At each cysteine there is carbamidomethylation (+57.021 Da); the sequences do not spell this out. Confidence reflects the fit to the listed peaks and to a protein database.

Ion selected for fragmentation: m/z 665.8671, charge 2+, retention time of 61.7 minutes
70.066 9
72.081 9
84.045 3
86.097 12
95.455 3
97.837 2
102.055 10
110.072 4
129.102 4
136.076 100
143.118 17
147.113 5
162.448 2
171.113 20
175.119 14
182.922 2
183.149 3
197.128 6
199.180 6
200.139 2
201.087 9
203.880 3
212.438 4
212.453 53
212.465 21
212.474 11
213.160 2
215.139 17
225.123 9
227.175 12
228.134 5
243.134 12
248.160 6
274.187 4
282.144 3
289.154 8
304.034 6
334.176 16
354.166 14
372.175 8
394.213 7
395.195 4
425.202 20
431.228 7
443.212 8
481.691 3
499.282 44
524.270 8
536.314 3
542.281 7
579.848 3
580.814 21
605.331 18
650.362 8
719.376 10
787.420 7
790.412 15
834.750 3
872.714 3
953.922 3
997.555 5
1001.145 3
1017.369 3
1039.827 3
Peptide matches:
  GIYPLHNVYVR (confidence 99%)
Modified residues: none | Calculated monoisotopic mass: 1329.7194 Da | Precursor mass error: +0.2 ppm | Intensity explained: 46% | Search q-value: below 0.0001
Identified fragments:
70.066 9 P immonium
72.081 9 V immonium
84.045 3 unassigned
86.097 12 L/I immonium
95.455 3 unassigned
97.837 2 unassigned
102.055 10 unassigned
110.072 4 H immonium
129.102 4 unassigned
136.076 100 Y immonium
143.118 17 a2
147.113 5 unassigned
162.448 2 unassigned
171.113 20 b2
175.119 14 y1
182.922 2 unassigned
183.149 3 unassigned
197.128 6 unassigned
199.180 6 unassigned
200.139 2 unassigned
201.087 9 unassigned
203.880 3 unassigned
212.438 4 unassigned
212.453 53 unassigned
212.465 21 unassigned
212.474 11 unassigned
213.160 2 unassigned
215.139 17 unassigned
225.123 9 unassigned
227.175 12 unassigned
228.134 5 unassigned
243.134 12 unassigned
248.160 6 unassigned
274.187 4 y2
282.144 3 unassigned
289.154 8 unassigned
304.034 6 unassigned
334.176 16 b3
354.166 14 unassigned
372.175 8 unassigned
394.213 7 y6^2
395.195 4 unassigned
425.202 20 unassigned
431.228 7 b4
443.212 8 unassigned
481.691 3 unassigned
499.282 44 y8^2
524.270 8 unassigned
536.314 3 y4
542.281 7 unassigned
579.848 3 unassigned
580.814 21 y9^2
605.331 18 unassigned
650.362 8 y5
719.376 10 unassigned
787.420 7 y6
790.412 15 unassigned
834.750 3 unassigned
872.714 3 unassigned
953.922 3 unassigned
997.555 5 y8
1001.145 3 unassigned
1017.369 3 unassigned
1039.827 3 unassigned
Likely co-fragmented peptide: ELEAVANPIM[+15.9949]TK [z=2] - 147.113 y1, 243.134 b2, 248.160 y2, 372.175 b3, 395.195 y3, 443.212 b4, 542.281 b5, 605.331 y5, 719.376 y6, 790.412 y7

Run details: Taxonomy: Cryptococcus neoformans VNI. Conditions of this sample: strain: clinical isolate 2807 (VNI); material: cytoplasmic protein extract of yeast cells; medium: minimal medium. Proteins were subjected to digestion with trypsin. Note that the instrument was Q Exactive HF.